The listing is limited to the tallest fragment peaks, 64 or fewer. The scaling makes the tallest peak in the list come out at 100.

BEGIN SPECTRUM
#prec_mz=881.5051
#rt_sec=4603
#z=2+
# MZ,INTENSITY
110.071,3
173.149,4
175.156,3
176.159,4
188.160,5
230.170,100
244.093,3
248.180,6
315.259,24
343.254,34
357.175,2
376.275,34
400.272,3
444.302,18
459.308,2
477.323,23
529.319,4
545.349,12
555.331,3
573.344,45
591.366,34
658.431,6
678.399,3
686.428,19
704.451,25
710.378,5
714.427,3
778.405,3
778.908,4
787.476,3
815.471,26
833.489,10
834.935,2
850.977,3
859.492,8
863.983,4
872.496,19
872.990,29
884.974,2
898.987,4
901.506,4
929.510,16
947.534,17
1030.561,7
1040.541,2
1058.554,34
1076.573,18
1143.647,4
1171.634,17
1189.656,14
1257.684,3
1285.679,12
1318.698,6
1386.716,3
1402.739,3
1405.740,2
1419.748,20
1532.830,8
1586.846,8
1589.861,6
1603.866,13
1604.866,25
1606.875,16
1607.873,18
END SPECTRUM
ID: (+229.16)-LTELENELNTK(+229.16) (confidence 0.99)
Calculated monoisotopic mass: 1760.9926 Da
Mass error: +1.7 ppm
Intensity explained: 79%
Backbone bonds with an ion: 10 of 10
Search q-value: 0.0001
Order taken from the database: none
What each peak is: tag ion 230.170; internal-EN 244.093; a1 315.259; b1 343.254; internal-LEN 357.175; y1 376.275; b2 444.302; y2-H2O 459.308; y2 477.323; a3 545.349; b3-H2O 555.331; b3 573.344; y3 591.366; a4 658.431; b4 686.428; y4 704.451; y10++ 710.378; a5 787.476; b5 815.471; y5 833.489; parent-H2O++ 872.496; parent-NH3++ 872.990; b6 929.510; y6 947.534; a7 1030.561; b7-H2O 1040.541; b7 1058.554; y7 1076.573; a8 1143.647; b8 1171.634; y8 1189.656; a9 1257.684; b9 1285.679; y9 1318.698; b10 1386.716; y10-NH3 1402.739; y10 1419.748

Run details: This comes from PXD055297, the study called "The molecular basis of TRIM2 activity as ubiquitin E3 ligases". Species listed for the study: Homo sapiens and Mus musculus. Sample conditions: method: TMT isobaric labelling, high pH reversed-phase fractionation, nanoLC-MS/MS DDA; fraction: fraction 11. The peptides result from digestion with trypsin. How were the ions fragmented? By HCD.